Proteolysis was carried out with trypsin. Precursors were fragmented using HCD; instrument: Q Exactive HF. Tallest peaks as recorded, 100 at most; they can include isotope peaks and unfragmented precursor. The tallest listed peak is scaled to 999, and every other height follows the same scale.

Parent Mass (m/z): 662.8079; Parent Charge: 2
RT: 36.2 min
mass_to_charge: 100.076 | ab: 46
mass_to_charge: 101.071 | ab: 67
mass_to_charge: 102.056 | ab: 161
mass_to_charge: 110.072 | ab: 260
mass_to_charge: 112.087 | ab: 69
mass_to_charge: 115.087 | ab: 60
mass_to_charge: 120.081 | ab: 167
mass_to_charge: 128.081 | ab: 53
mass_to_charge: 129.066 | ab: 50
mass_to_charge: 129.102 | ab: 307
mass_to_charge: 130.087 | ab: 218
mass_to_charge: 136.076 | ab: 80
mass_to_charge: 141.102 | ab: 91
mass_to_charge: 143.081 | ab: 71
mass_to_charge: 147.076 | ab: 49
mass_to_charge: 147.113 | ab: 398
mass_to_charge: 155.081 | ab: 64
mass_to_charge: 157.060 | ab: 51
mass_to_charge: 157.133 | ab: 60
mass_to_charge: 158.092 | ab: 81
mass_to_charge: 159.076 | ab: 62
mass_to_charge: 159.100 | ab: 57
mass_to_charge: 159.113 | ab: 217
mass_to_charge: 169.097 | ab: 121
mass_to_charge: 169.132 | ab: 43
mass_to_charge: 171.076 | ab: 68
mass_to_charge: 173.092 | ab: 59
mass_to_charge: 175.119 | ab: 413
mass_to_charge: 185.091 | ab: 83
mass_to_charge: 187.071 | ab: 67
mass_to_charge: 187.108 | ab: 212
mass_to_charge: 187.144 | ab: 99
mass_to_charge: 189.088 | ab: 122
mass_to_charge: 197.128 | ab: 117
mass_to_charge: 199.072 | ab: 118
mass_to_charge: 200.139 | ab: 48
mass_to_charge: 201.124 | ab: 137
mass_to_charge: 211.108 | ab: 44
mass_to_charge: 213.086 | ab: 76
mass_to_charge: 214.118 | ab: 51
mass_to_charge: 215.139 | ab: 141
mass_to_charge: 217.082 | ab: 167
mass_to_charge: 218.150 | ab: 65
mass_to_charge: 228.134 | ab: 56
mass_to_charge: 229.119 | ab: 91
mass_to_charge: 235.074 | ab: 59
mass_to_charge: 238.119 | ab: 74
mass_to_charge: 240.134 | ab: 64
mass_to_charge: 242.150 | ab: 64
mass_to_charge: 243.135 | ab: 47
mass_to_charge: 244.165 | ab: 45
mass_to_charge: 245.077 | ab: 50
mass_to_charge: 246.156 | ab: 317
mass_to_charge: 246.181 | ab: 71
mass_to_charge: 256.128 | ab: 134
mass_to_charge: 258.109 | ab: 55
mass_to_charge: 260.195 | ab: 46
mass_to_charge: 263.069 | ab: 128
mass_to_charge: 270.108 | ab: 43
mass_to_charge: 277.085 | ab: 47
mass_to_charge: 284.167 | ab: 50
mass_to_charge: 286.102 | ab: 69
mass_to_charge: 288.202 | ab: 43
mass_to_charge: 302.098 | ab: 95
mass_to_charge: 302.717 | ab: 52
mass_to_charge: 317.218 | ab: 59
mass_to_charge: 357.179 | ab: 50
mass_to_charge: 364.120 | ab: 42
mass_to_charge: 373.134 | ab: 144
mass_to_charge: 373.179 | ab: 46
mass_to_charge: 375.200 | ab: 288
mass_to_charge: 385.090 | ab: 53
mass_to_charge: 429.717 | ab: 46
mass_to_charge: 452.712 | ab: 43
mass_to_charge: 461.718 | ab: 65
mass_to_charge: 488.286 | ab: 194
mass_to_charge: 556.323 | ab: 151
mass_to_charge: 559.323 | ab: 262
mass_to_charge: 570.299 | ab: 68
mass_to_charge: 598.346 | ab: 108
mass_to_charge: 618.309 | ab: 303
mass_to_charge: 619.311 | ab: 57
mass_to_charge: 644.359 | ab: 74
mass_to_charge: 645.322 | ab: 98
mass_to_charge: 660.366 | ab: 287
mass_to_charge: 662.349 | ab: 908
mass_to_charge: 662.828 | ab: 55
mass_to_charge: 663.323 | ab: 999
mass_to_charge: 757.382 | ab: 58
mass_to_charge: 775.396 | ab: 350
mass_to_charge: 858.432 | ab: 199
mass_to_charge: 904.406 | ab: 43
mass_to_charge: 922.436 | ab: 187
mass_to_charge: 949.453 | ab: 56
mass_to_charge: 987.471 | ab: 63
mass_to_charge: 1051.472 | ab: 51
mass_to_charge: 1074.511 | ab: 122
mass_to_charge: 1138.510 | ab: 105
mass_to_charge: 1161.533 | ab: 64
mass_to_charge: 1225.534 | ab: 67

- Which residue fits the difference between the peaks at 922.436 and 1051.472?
  With a residue mass of 129.043, glutamate (E) matches the gap of 129.036.

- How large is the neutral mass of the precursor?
  Take the m/z, subtract 1.00728, multiply what remains by 2, and you get 1323.601 Da.

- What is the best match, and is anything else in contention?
  1. VSSEM[Oxidation]DTAIEAR | 99%

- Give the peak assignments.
  102.056,imm E
112.087,imm R-17
158.092,y1-17
159.113,a2
169.097,b2-18
175.119,y1
187.108,b2
246.156,y2
256.128,b3-18
364.120,int(SEM[Oxidation])
375.200,y3
429.717,y8-64^2+
452.712,y8-18^2+
461.718,y8^2+
488.286,y4
559.323,y5
660.366,y6
757.382,y7-18
775.396,y7
858.432,y8-64
904.406,y8-18
922.436,y8
987.471,y9-64
1051.472,y9
1074.511,y10-64
1138.510,y10
1225.534,y11